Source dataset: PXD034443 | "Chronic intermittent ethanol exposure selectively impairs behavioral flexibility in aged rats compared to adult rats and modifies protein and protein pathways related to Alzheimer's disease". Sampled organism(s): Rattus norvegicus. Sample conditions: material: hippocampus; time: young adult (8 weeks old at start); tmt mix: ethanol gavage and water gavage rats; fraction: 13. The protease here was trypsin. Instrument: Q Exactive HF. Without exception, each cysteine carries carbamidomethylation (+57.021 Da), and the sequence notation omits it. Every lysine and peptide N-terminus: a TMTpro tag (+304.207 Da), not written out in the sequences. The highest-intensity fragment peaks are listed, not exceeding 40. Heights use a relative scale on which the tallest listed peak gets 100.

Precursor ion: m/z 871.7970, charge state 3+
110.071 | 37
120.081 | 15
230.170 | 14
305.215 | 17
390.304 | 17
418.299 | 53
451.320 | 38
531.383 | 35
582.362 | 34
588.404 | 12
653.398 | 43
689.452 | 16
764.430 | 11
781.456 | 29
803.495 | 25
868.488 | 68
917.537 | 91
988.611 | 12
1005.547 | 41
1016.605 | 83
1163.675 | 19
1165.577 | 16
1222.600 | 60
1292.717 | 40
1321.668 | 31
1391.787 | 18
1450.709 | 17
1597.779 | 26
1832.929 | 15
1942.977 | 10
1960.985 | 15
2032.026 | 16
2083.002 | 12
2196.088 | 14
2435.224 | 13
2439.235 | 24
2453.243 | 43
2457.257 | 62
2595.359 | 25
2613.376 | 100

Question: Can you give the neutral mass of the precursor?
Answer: From (m/z − 1.00728) × 3 we get 2612.369 Da.

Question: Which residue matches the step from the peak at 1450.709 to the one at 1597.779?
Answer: That is a gap of 147.070, so it matches phenylalanine (F) (residue mass 147.068).

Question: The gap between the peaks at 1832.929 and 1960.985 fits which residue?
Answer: Measured gap 128.056 versus residue mass 128.059: a match to glutamine (Q).

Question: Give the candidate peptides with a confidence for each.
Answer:
1. IIGTNNVFEVGCHSQAMK, 99%

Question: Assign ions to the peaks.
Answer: {"imm(H)": 110.071, "imm(F)": 120.081, "cleaved tag": 305.215, "a1": 390.304, "b1": 418.299, "y1": 451.320, "b2": 531.383, "y2": 582.362, "b3": 588.404, "y3": 653.398, "b4": 689.452, "y4-NH3": 764.430, "y4": 781.456, "b5": 803.495, "y5": 868.488, "b6": 917.537, "a7": 988.611, "y6": 1005.547, "b7": 1016.605, "b8": 1163.675, "y7": 1165.577, "y8": 1222.600, "b9": 1292.717, "y9": 1321.668, "b10": 1391.787, "y10": 1450.709, "y11": 1597.779, "b14": 1832.929, "b15-H2O": 1942.977, "b15": 1960.985, "b16": 2032.026, "y16": 2083.002, "y17": 2196.088, "p": 2613.376}

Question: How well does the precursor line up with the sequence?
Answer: Theoretical m/z = 871.7973, thus error = -0.3 ppm.

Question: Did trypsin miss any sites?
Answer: It has none.

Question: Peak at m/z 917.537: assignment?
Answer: It is b6 at m/z 917.537: the first 6 residues (IIGTNN), charge 1+.